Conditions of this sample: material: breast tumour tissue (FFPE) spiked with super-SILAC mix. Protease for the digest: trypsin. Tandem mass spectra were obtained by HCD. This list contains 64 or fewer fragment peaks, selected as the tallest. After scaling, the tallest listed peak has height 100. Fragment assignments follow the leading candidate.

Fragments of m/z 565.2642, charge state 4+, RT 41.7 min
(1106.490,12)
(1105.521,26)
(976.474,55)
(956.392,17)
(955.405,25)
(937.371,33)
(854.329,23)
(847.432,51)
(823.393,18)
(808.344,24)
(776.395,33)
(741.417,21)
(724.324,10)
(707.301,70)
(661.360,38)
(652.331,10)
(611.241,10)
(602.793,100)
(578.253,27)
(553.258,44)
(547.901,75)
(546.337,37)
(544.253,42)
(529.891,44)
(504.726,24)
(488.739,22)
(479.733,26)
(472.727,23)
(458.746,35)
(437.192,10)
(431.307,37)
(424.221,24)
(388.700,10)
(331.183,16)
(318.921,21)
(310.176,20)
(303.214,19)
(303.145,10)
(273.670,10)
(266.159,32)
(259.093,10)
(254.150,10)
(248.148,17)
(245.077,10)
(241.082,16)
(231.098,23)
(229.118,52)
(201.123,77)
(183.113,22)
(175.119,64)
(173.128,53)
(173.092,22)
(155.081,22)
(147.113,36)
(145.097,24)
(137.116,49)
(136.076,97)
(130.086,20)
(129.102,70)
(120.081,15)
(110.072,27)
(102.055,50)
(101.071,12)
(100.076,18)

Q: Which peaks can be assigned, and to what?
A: 102.055 imm(E), 136.076 imm(Y), 173.128 int TV-CO, 175.119 y_1, 183.113 int TV-H2O, 201.123 int TV, 229.118 int VE, 231.098 int EE-CO, 241.082 int EE-H2O, 259.093 int EE, 273.670 y_4^2+, 303.145 b_2-NH3, 303.214 y_2, 331.183 y_5^2+, 388.700 y_6^2+, 424.221 y_7^2+, 431.307 y_3, 479.733 y_8-H2O^2+, 488.739 y_8^2+, 544.253 y_9-H2O^2+, 546.337 y_4, 553.258 y_9^2+, 578.253 b_4, 602.793 y_10^2+, 652.331 y_11^2+, 661.360 y_5, 707.301 b_5, 776.395 y_6, 847.432 y_7, 854.329 b_6, 937.371 b_7-H2O, 976.474 y_8, 1105.521 y_9

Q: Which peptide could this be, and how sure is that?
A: {"YREEEM[Oxidation]TVVEEADDDKKR": "99%"}

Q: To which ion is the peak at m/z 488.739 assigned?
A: m/z 488.739 represents y_8^2+, namely the last 8 residues (EADDDKKR), charge 2+.

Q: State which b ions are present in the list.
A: b4, b5 and b6.

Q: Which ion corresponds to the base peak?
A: Ion y_10^2+ is the peak at m/z 602.793: the last 10 residues (VEEADDDKKR), charge 2+.

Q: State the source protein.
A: Beta-catenin-like protein 1 (CTNNBL1, Q8WYA6), residues 41 to 58.